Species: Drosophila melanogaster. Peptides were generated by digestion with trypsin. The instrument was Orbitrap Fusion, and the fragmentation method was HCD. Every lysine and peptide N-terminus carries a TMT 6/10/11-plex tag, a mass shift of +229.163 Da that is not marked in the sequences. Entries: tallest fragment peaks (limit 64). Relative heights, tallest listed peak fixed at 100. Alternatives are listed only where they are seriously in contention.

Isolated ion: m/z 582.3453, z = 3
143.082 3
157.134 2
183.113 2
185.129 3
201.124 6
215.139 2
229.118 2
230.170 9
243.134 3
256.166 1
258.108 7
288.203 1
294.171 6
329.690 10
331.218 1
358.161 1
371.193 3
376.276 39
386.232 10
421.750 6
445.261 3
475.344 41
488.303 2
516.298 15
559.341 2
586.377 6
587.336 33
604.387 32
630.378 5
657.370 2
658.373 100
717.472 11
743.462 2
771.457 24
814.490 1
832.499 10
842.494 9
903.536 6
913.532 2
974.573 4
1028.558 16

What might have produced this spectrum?
TNAAAIAADLEVK
Confidence: secure, 99%

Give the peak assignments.
int AA = 143.08, int AI-CO = 157.13, int AI = 185.13, int DL-CO = 201.12, int LE-CO = 215.14, int DL = 229.12, whole tag = 230.17, int LE = 243.13, int AAI = 256.17, int AAD = 258.11, b1 = 331.22, int DLE = 358.16, int IAAD = 371.19, y1 = 376.28, b2 = 445.26, y2 = 475.34, a3 = 488.30, b3 = 516.30, a4 = 559.34, y3-H2O = 586.38, b4 = 587.34, y3 = 604.39, a5 = 630.38, b5 = 658.37, y4 = 717.47, a6 = 743.46, b6 = 771.46, y5-H2O = 814.49, y5 = 832.50, b7 = 842.49, y6 = 903.54, b8 = 913.53, y7 = 974.57, b9 = 1028.56

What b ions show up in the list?
b1, b2, b3, b4, b5, b6, b7, b8 and b9.

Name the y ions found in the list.
y1, y2, y3, y4, y5, y6 and y7.